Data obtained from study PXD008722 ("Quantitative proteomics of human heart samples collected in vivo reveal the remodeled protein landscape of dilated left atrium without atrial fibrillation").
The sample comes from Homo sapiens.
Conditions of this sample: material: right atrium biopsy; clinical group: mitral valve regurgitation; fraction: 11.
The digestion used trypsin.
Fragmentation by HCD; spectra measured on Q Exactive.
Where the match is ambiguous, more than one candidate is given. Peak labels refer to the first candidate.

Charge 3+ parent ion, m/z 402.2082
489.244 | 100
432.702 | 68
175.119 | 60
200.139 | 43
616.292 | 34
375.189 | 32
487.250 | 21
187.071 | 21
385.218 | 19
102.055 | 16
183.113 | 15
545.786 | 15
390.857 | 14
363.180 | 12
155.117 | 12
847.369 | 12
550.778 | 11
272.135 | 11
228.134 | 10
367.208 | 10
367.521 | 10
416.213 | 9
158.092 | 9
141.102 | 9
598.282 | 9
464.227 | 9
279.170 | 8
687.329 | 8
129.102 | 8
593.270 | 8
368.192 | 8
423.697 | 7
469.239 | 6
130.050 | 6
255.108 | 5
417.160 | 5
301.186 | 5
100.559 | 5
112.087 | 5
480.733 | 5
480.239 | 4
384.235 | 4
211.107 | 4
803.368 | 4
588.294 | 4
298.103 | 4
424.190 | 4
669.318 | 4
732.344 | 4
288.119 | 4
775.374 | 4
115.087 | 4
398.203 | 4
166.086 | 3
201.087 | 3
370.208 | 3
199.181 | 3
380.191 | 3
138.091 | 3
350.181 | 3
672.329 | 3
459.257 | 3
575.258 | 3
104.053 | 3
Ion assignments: y1 = 175.12, y3 = 363.18, y4 = 464.23, y5 = 593.27, y6++ = 375.19, y7++ = 432.70, y8++ = 489.24, y9++ = 545.79, b2 = 228.13, y1-NH3 = 158.09, y5-H2O = 575.26, y6-NH3 = 732.34, y7-NH3 = 847.37, y7-H2O++ = 423.70, y7-NH3++ = 424.19, y8-H2O++ = 480.24, y8-NH3++ = 480.73, b2-NH3 = 211.11, a2 = 200.14, DR internal = 272.14, ETG internal = 288.12, IDR internal = 385.22, imm. E = 102.06, imm. M = 104.05, imm. R-NH3 = 112.09
Peptide call: NLIDRETGMR, 0.99
Modifications: none
Intensity explained: 61%
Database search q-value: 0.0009
Protein: Desmoplakin (DSP, P15924)
Protein's organism: Homo sapiens
Measured neutral mass: 1203.603 Da
Order not fixed by the main ion series: G8-M9